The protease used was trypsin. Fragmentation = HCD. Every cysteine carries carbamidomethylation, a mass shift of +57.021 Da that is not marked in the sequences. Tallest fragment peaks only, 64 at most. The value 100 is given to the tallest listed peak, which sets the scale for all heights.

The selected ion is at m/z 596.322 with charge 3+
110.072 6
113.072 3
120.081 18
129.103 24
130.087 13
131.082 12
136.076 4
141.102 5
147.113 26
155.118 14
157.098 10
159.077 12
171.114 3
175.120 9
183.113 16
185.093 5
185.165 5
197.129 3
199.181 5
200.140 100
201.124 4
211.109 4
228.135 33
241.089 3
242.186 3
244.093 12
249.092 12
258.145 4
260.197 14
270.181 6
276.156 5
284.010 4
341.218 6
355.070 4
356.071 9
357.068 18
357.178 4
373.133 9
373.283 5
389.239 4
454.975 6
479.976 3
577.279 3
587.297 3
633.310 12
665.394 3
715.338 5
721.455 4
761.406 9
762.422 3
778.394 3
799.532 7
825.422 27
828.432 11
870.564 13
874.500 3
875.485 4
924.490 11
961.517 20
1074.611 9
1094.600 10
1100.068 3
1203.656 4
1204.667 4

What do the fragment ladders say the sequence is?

Precursor at m/z 596.322 and 3+, hence neutral mass 1785.944 Da.

y-ion series, C-terminus onward, starting at 19.018 (water plus a proton):
y1 147.113: +128.095 = K
y2 276.156: +129.043 = E
y3 389.239: +113.083 = L/I
y5 633.310: +244.071 = a gap (could be D + E, or M(+15.99) + P, in either order)
y6 761.406: +128.096 = K
y7 874.500: +113.094 = L/I
y8 961.517: +87.017 = S
y9 1074.611: +113.094 = L/I
y10 1203.656: +129.045 = E
Remainder from the last y ion to MH+: 583.30 = a gap of unknown composition

Take a proton (1.007) as the start and read the b series from the N-terminus:
b2 228.135: +227.128 = a gap (could be A + R, or L/I + N, or Q + V, in either order)
b3 341.218: +113.083 = L/I

b 341.218 plus y 1203.656 differs from the neutral mass plus two protons by 243.08 = a gap (could be D + Q, or E + N, or G + W, in either order)

Together the steps give [227.128]L[243.08]ELSLK[244.071]LEK, with each open stretch written as its mass. I and L are not distinguished.

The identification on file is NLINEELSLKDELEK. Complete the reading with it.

NL accounts for the 227.128 gap (calc. 227.127).
NE accounts for the 243.08 gap (calc. 243.086).
DE accounts for the 244.071 gap (calc. 244.070).
The whole peptide comes to 1785.936 Da, against 1785.944 measured.

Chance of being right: 99%
Fragment ions: y1-H2O at 129.103, y1-NH3 at 130.087, y1 at 147.113, LS-H2O internal at 183.113, a2 at 200.140, LS internal at 201.124, b2-NH3 at 211.109, b2 at 228.135, LK internal at 242.186, NE internal at 244.093, y2-H2O at 258.145, y2 at 276.156, b3 at 341.218, INE internal at 357.178, NEE internal at 373.133, y3 at 389.239, y5 at 633.310, y6 at 761.406, y14-NH3^2+ at 828.432, y7 at 874.500, y8 at 961.517, y9 at 1074.611, y10 at 1203.656, y10 M+1 at 1204.667